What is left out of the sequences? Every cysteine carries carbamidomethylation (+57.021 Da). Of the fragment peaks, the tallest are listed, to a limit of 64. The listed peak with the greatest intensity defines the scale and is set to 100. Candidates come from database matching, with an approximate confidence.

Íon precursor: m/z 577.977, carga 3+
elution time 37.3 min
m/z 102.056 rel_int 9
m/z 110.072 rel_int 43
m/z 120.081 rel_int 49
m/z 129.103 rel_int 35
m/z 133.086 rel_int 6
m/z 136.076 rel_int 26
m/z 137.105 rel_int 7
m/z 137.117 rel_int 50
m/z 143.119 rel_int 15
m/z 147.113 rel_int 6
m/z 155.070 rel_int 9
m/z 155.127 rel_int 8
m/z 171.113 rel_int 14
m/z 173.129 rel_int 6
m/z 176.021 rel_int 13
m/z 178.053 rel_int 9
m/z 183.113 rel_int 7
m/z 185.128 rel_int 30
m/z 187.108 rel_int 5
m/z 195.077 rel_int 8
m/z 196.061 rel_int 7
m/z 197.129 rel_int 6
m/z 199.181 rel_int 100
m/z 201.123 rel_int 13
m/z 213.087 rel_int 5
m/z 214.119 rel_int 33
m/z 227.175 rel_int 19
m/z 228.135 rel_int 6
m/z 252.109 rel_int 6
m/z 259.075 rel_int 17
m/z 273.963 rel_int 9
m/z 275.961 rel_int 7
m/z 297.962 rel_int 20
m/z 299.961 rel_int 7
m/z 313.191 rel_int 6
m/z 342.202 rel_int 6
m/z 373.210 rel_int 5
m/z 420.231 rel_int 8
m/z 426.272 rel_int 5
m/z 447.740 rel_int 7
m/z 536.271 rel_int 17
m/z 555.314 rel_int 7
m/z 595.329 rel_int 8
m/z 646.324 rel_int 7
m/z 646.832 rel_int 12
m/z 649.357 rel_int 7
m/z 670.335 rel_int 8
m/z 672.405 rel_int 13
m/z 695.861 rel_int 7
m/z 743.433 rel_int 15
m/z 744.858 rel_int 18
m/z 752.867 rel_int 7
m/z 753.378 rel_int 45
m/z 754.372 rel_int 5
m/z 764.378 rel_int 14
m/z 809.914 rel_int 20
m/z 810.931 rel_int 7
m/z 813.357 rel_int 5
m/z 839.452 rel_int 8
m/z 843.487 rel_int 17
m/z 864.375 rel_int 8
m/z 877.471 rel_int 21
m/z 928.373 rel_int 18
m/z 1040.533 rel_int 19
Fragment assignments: 199.181 (a2), 753.378 (y13 2+), 110.072 (Imm-H), 185.128 (y1), 136.076 (Imm-Y), 877.471 (y8), 809.914 (y14 2+), 1040.533 (y9), 227.175 (b2), 744.858 (y13-NH3 2+), 102.056 (Imm-E), 670.335 (y6), 555.314 (b5), 695.861 (y12 2+), 646.324 (y11 2+), 342.202 (b3), 426.272 (y4)
ID: LIDVNHYAK[Label:13C(6)15N(2)]DEVAAR[Label:13C(6)15N(4)]
Certainty: confident, 99%
Formula: C63[13C]12H120N16[15N]6O24
Theoretical neutral mass: 1730.9071 Da
Explained intensity: 41%
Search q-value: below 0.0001
Protein: Spectrin alpha chain, non-erythrocytic 1 (SPTAN1, Q13813)
Protein positions: 638-652
Neutral mass: 1730.909 Da
Residues whose order the peaks leave open: A8-K9, D10-E11, V12-A14

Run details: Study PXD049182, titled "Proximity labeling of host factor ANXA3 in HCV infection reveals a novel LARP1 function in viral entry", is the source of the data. Sample details: organism: Homo sapiens; hepatitis C virus; strain: Huh7.5; material: cell lysate streptavidin pull-down; extract: biotinylated proteins, streptavidin enrichment, in-gel trypsin digest. enzyme=trypsin. Tandem mass spectra were obtained on Q Exactive by means of HCD fragmentation.